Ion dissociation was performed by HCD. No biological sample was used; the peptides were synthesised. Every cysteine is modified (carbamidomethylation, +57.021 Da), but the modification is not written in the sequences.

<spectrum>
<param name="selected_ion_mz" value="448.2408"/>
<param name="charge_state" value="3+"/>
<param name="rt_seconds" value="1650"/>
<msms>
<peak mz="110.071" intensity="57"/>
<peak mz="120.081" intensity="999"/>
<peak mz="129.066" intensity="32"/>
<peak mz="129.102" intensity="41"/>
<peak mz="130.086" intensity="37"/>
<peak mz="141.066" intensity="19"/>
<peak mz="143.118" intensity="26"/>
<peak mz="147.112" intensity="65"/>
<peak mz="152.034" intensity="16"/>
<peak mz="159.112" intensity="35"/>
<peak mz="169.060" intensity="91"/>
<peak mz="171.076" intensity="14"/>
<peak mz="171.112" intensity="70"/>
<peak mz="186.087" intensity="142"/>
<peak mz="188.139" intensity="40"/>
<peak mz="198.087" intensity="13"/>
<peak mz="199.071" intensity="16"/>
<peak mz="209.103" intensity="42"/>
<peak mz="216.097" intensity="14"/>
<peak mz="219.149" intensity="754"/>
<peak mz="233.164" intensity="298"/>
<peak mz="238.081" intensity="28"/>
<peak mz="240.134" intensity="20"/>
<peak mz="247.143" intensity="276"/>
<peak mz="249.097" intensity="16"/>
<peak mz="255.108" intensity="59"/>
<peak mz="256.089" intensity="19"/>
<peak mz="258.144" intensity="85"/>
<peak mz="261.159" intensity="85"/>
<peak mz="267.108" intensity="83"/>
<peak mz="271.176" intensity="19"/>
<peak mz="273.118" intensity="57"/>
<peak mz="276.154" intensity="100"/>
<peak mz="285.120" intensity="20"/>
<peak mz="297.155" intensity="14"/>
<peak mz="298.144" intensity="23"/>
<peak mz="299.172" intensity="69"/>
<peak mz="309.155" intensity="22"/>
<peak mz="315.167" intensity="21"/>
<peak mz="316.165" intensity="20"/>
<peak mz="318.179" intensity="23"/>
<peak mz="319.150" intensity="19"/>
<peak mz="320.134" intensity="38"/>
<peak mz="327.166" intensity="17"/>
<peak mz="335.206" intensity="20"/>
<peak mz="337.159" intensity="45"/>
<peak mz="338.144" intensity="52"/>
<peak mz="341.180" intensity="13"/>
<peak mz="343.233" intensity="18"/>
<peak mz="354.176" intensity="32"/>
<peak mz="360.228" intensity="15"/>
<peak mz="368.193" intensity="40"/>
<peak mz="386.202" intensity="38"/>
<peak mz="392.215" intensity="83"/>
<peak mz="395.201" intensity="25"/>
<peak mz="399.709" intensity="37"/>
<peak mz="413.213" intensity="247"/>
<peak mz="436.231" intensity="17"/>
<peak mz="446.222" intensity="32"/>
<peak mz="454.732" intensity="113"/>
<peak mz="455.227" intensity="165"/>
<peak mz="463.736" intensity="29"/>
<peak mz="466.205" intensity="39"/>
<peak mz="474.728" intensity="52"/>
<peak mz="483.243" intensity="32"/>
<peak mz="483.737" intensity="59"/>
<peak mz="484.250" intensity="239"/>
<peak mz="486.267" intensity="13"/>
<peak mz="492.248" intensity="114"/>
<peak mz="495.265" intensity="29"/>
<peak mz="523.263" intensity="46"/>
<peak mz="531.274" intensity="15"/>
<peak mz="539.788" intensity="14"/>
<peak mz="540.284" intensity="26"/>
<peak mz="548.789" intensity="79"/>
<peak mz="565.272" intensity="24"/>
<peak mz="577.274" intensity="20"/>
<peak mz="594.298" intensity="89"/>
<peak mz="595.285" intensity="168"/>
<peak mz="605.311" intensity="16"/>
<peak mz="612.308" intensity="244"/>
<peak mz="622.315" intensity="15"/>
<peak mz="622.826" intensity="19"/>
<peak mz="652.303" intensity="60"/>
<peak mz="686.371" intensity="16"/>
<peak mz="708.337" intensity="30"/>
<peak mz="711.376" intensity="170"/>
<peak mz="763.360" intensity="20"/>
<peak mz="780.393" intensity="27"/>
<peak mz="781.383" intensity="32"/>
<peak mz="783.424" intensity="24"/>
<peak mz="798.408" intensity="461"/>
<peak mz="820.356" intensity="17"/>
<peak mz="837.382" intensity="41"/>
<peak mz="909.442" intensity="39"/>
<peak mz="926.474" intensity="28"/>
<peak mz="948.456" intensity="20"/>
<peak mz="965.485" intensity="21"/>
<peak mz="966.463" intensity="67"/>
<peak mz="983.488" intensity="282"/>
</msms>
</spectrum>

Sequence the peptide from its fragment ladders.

A neutral mass of 1341.701 Da follows from the precursor at m/z 448.2408 with charge 3+.

y ladder, starting at 19.018 for water plus a proton, read from the C-terminus:
y1 147.112: +128.094 = K
y2 276.154: +129.042 = E
y3 413.213: +137.059 = H
y4 484.250: +71.037 = A
y5 612.308: +128.058 = Q
y6 711.376: +99.068 = V
y7 798.408: +87.032 = S
y8 926.474: +128.066 = Q
y9 983.488: +57.014 = G
The gap from the last y ion to the whole peptide (MH+) is 359.22, which corresponds to residues not identified by this step

b series, N-terminal residue first, counted from a proton (1.007):
b2 247.143: +246.136 = a gap (could be F + V, in either order)
b3 360.228: +113.085 = L/I

That gives [gap 246.136]LGQSVQAHEK; these steps do not settle the rest. Mass does not tell L from I, so L stands for either.

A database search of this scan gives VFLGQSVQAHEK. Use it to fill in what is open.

- VF: calculated 246.137, observed 246.136
The peptide's calculated mass is 1341.704 Da.

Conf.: confident
Assigned peaks:
110.071,imm. H
120.081,imm. F
129.102,y1-H2O
130.086,y1-NH3
143.118,internal LG-CO
147.112,y1
171.112,internal LG
186.087,internal GQ
198.087,internal QS-H2O
209.103,internal AH
216.097,internal QS
219.149,a2
233.164,internal FL-CO
247.143,b2
249.097,internal HE-H2O
255.108,internal GQS-H2O
258.144,y2-H2O
261.159,internal FL
267.108,internal HE
273.118,internal GQS
276.154,y2
297.155,internal QSV-H2O
298.144,y5-NH3(2+)
299.172,internal LGQ
315.167,internal QSV
318.179,internal FLG
320.134,internal AHE-H2O
337.159,internal QAH
338.144,internal AHE
360.228,b3
386.202,internal LGQS
395.201,y3-H2O
399.709,y7(2+)
413.213,y3
436.231,internal VQAH
454.732,y8-H2O(2+)
455.227,y8-NH3(2+)
463.736,y8(2+)
466.205,internal QAHE
483.243,y9-H2O(2+)
483.737,y9-NH3(2+)
484.250,y4
492.248,y9(2+)
539.788,y10-H2O(2+)
548.789,y10(2+)
594.298,y5-H2O
595.285,y5-NH3
612.308,y5
711.376,y6
780.393,y7-H2O
781.383,y7-NH3
798.408,y7
909.442,y8-NH3
926.474,y8
965.485,y9-H2O
966.463,y9-NH3
983.488,y9